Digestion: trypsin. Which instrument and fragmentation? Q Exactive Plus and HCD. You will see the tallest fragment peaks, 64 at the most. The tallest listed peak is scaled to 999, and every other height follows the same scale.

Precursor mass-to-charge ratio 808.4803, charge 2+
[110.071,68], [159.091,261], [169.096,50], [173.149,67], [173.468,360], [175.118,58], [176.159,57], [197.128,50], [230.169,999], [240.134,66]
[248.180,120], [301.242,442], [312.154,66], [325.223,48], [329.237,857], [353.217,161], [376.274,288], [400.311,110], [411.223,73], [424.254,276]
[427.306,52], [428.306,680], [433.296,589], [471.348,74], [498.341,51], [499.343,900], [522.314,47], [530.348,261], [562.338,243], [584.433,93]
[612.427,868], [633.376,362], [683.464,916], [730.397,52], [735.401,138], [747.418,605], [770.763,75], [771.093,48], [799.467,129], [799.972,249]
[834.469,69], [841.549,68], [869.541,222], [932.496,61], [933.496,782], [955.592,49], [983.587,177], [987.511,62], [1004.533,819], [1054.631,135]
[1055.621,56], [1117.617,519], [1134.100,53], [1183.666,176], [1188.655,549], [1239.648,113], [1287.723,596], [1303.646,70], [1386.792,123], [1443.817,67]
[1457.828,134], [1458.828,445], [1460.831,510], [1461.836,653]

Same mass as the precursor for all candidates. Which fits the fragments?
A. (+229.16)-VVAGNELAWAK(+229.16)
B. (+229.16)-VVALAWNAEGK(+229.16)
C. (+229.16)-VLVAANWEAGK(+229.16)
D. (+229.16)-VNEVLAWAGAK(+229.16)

B
Matching the b and y ions to the spectrum gives 9 for A, 19 for B, 11 for C and 3 for D.

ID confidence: almost certain, 99%
Peak assignments: immonium W 159.091, whole tag 230.169, a1 301.242, b1 329.237, y1 376.274, a2 400.311, b2 428.306, y2 433.296, a3 471.348, b3 499.343, y3 562.338, a4 584.433, b4 612.427, y4 633.376, b5 683.464, y5-NH3 730.397, y5 747.418, prec-NH3^2+ 799.972, a6 841.549, b6 869.541, y6 933.496, a7 955.592, b7 983.587, y7-NH3 987.511, y7 1004.533, b8 1054.631, y8 1117.617, b9 1183.666, y9 1188.655, y10 1287.723